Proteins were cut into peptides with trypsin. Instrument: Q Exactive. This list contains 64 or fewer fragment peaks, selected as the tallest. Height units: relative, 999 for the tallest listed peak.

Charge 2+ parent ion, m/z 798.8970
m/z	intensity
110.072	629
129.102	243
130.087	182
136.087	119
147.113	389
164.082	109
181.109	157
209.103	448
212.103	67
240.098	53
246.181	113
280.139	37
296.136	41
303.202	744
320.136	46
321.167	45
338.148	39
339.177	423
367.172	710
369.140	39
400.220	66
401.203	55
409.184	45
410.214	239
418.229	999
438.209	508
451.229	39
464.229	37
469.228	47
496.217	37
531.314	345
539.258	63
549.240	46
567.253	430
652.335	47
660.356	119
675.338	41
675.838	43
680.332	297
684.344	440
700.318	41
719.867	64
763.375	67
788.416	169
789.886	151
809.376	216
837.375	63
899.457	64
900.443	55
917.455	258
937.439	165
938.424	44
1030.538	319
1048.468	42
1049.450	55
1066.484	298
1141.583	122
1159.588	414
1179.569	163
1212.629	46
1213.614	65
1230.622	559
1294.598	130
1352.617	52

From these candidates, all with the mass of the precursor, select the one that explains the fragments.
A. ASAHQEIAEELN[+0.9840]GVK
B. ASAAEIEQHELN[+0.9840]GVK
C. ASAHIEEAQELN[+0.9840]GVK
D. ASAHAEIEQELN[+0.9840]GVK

Answer: D, ASAHAEIEQELN[+0.9840]GVK.

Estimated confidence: high, 99%
Fragment ions: 418.23 y4 | 303.20 y3 | 367.17 b4 | 110.07 immonium H | 1230.62 y11 | 438.21 b5 | 209.10 internal AH | 684.34 y12^2 | 567.25 b6 | 339.18 a4 | 1159.59 y10 | 147.11 y1 | 531.31 y5 | 1030.54 y9 | 1066.48 b10 | 680.33 b7 | 917.46 y8 | 129.10 y1-H2O | 410.21 a5 | 809.38 b8 | 130.09 y1-NH3 | 788.42 y7 | 937.44 b9 | 1179.57 b11 | 181.11 internal AH-CO | 789.89 p-H2O^2 | 1294.60 b12 | 1141.58 y10-H2O | 660.36 y6 | 246.18 y2 | 212.10 b3-H2O | 763.38 y14^2 | 400.22 y4-H2O | 899.46 y8-H2O | 719.87 y13^2 | 539.26 a6 | 1049.45 b10-NH3 | 401.20 y4-NH3 | 469.23 b9^2 | 549.24 b6-H2O | 320.14 internal HAE-H2O | 409.18 internal AHAE | 675.84 y12-NH3^2 | 1048.47 b10-H2O | 675.34 y12-H2O^2 | 296.14 internal SAH | 338.15 internal HAE | 451.23 internal HAEI | 280.14 internal AHA